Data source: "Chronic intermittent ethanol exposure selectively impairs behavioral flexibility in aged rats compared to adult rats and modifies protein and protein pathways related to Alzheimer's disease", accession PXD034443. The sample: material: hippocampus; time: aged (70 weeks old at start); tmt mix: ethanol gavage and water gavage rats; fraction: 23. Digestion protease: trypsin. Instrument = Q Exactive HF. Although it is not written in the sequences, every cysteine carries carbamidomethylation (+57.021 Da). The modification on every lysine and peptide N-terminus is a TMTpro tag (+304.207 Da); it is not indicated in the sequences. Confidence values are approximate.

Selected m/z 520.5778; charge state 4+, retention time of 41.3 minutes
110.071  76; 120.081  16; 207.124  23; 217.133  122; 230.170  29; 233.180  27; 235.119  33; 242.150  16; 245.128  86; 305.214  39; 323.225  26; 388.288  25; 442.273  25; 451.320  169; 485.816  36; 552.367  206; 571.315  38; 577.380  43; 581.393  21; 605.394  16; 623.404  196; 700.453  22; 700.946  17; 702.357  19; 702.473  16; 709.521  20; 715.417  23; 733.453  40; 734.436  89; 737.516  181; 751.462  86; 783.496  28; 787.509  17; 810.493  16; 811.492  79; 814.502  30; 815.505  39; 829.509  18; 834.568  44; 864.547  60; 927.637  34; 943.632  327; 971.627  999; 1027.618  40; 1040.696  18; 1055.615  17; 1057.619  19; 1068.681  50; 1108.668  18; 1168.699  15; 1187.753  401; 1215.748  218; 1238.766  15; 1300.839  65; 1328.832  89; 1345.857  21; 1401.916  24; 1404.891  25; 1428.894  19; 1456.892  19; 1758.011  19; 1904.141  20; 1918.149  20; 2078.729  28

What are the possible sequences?
KPHPFLQATK
Certainty: 99%

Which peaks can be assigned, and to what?
110.07 is immonium H, 120.08 is immonium F, 207.12 is PH-CO internal, 217.13 is PF-CO internal, 235.12 is PH internal, 242.15 is LQ internal, 245.13 is PF internal, 305.21 is cleaved tag, 451.32 is y1, 552.37 is y2, 605.39 is y3-H2O, 623.40 is y3, 709.52 is a1, 733.45 is y4-H2O, 734.44 is y4-NH3, 737.52 is b1, 751.46 is y4, 834.57 is b2, 864.55 is y5, 943.63 is a3, 971.63 is b3, 1068.68 is b4, 1108.67 is y7, 1187.75 is a5, 1215.75 is b5, 1300.84 is a6, 1328.83 is b6, 1428.89 is a7, 1456.89 is b7

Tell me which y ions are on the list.
y1, y2, y3, y4, y5 and y7.

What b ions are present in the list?
b1, b2, b3, b4, b5, b6 and b7.